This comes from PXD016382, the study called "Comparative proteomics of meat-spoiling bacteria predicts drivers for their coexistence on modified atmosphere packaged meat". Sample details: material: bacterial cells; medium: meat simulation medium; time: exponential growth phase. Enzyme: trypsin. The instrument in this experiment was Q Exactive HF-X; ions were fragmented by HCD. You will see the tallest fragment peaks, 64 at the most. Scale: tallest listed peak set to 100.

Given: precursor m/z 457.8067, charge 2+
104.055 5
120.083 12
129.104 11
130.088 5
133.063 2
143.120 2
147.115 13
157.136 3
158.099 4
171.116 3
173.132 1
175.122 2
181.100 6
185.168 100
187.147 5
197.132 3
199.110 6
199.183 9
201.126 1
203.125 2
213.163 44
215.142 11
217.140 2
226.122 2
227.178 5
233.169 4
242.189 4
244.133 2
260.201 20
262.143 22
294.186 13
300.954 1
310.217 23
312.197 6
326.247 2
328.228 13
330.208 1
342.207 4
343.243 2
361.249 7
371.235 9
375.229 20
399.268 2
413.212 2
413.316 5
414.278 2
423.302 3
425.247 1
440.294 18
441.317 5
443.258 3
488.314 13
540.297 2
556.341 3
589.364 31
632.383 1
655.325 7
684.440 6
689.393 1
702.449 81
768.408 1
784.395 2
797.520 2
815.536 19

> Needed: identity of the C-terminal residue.
Residue: lysine (K).

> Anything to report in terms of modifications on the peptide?
None to report.

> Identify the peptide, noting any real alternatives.
VLLTLIDK
Confidence in the match: confident, 99%

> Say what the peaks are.
147.12 -> y1, 262.14 -> y2, 375.23 -> y3, 488.31 -> y4, 589.36 -> y5, 702.45 -> y6, 815.54 -> y7, 213.16 -> b2, 326.25 -> b3, 129.10 -> y1-H2O, 130.09 -> y1-NH3, 244.13 -> y2-H2O, 684.44 -> y6-H2O, 797.52 -> y7-H2O, 399.27 -> y7-H2O^2+, 185.17 -> a2, 187.15 -> internal LT-CO, 197.13 -> internal LT-H2O, 199.18 -> internal LL-CO, 215.14 -> internal LT, 227.18 -> internal LL, 310.22 -> internal LLT-H2O, 328.23 -> internal LLT, 342.21 -> internal LID, 441.32 -> internal LLTL, 443.26 -> internal TLID

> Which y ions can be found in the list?
y1, y2, y3, y4, y5, y6 and y7.

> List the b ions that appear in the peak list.
b2 and b3.